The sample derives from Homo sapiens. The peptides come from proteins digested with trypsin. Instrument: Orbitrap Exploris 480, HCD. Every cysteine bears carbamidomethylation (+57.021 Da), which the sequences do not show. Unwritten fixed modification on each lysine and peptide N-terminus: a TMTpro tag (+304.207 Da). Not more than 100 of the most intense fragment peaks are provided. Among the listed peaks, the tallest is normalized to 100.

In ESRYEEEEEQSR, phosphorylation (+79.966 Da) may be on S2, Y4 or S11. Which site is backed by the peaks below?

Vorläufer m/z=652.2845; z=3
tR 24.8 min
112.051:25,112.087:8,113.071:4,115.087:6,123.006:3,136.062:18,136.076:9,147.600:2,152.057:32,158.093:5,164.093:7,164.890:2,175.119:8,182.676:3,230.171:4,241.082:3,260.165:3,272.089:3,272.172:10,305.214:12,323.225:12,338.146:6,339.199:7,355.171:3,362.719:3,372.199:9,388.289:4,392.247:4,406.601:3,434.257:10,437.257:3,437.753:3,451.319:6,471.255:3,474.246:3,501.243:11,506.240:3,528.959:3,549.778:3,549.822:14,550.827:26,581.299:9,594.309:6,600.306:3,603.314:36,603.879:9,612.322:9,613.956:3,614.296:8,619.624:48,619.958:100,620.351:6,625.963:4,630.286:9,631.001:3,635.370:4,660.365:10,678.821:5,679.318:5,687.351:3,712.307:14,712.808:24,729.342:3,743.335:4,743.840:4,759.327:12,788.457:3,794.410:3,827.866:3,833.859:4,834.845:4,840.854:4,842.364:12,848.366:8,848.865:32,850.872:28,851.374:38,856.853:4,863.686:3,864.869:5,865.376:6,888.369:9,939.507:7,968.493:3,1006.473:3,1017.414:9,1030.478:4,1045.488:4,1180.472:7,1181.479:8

ESRYEEEEEQS(+79.97)R, modified at S11. The observation of b7++ at 614.296, b8++ at 678.821 and b9++ at 743.335 is consistent with S11 and inconsistent with Y4. Modification at S11 explains b3++ at 339.199, b7++ at 614.296 and b8++ at 678.821; modification at S2 does not.

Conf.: 0.99
Peaks accounted for: 619.96 -> precursor-H3PO4+++ M+1, 619.62 -> precursor-H3PO4+++, 712.81 -> y11-H3PO4++ M+1, 712.31 -> y11-H3PO4++, 305.21 -> whole tag, 759.33 -> y6-H3PO4, 501.24 -> y4-H3PO4, 434.26 -> b1, 660.37 -> b3-NH3, 372.20 -> y3-H3PO4, 1017.41 -> y8-H3PO4, 136.08 -> imm(Y), 888.37 -> y7-H3PO4, 630.29 -> y5-H3PO4, 175.12 -> y1, 112.09 -> imm(R-NH3), 614.30 -> b7++, 1181.48 -> y9-H3PO4 M+1, 1180.47 -> y9-H3PO4, 339.20 -> b3++, 679.32 -> b8++ M+1, 678.82 -> b8++, 158.09 -> y1-NH3, 743.84 -> b9++ M+1, 743.34 -> b9++, 549.78 -> b6++